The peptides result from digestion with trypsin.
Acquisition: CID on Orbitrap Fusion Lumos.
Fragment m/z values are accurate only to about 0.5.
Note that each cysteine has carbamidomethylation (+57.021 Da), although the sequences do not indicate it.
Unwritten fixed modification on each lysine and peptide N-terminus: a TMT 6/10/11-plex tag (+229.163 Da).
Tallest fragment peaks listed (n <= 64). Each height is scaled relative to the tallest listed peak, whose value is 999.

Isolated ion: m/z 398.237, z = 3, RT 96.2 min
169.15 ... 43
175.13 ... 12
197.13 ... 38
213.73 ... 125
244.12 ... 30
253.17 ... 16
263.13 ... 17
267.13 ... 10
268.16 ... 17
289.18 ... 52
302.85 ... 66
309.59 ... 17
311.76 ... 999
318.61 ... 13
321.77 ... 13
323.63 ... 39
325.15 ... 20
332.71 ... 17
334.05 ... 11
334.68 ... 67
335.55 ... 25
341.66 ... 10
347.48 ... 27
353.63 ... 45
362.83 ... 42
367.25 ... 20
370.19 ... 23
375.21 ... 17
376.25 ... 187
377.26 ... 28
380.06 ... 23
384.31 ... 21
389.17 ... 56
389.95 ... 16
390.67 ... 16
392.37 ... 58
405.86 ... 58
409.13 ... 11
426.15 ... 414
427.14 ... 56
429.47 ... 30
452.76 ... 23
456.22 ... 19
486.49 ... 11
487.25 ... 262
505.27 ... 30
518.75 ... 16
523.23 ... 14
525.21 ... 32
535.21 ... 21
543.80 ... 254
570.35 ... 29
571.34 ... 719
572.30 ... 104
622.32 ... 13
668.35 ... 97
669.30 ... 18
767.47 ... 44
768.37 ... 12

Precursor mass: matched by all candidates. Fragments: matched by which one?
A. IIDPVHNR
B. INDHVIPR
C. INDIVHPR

The answer is A.

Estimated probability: 99%
Ions assigned: y3 2+ = 213.73, y2 = 289.18, y5 2+ = 311.76, b4 2+ = 334.68, b5 2+ = 384.31, y3 = 426.15, y3 iso1 = 427.14, b6 2+ = 452.76, y4 = 525.21, b3 = 571.34, b3 iso1 = 572.30, b4 = 668.35, b4 iso1 = 669.30, b5 = 767.47, b5 iso1 = 768.37